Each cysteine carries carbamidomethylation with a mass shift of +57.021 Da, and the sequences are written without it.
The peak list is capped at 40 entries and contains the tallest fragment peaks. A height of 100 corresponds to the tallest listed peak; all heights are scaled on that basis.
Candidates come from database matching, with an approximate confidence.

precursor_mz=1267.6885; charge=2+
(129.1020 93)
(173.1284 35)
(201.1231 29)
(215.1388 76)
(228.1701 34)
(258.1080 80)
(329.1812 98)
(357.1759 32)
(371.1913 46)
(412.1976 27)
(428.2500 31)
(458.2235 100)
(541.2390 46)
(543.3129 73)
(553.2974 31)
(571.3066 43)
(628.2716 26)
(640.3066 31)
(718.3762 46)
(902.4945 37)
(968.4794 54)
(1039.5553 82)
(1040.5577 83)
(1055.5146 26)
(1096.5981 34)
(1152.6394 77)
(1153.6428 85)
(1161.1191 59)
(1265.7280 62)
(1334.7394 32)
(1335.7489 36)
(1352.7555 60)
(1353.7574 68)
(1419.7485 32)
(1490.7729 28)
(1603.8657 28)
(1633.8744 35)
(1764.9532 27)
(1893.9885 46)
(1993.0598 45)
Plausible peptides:
1. SLQELFLAHILSPWGAEVKAEPV (confidence 99%)
Theoretical neutral mass: 2533.3581 Da | Mass error: +1.7 ppm | Protein: Poly [ADP-ribose] polymerase 1 (PARP1, P09874) | Position in protein: 468-490 | Species: Homo sapiens | Observed mass: 2533.362 Da | Residues whose order the peaks leave open: S1-L2, L7-A8, P13-V18, K19-E21, P22-V23
Peak assignments:
(129.1020 93) (?)
(173.1284 35) (a2)
(201.1231 29) (b2)
(215.1388 76) (y2)
(228.1701 34) (VK internal)
(258.1080 80) (QE internal)
(329.1812 98) (b3)
(357.1759 32) (GAEV internal)
(371.1913 46) (LQE internal)
(412.1976 27) (PWGA internal)
(428.2500 31) (AEVK internal)
(458.2235 100) (b4)
(541.2390 46) (PWGAE internal)
(543.3129 73) (y5)
(553.2974 31) (b5-H2O)
(571.3066 43) (b5)
(628.2716 26) (?)
(640.3066 31) (PWGAEV internal)
(718.3762 46) (b6)
(902.4945 37) (b8)
(968.4794 54) (?)
(1039.5553 82) (b9)
(1040.5577 83) (b9 13C)
(1055.5146 26) (?)
(1096.5981 34) (?)
(1152.6394 77) (b10)
(1153.6428 85) (b10 13C)
(1161.1191 59) (?)
(1265.7280 62) (b11)
(1334.7394 32) (b12-H2O)
(1335.7489 36) (b12-H2O 13C)
(1352.7555 60) (b12)
(1353.7574 68) (b12 13C)
(1419.7485 32) (?)
(1490.7729 28) (?)
(1603.8657 28) (?)
(1633.8744 35) (?)
(1764.9532 27) (?)
(1893.9885 46) (?)
(1993.0598 45) (?)

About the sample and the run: Taxonomy: Homo sapiens. Conditions of this sample: clinical group: histologically normal; time: fetal; material: testis; extract: basic reversed-phase peptide fractionation; method: basic reversed-phase fractionation, LTQ Orbitrap Elite; fraction: 03. Note that fragmentation was by HCD.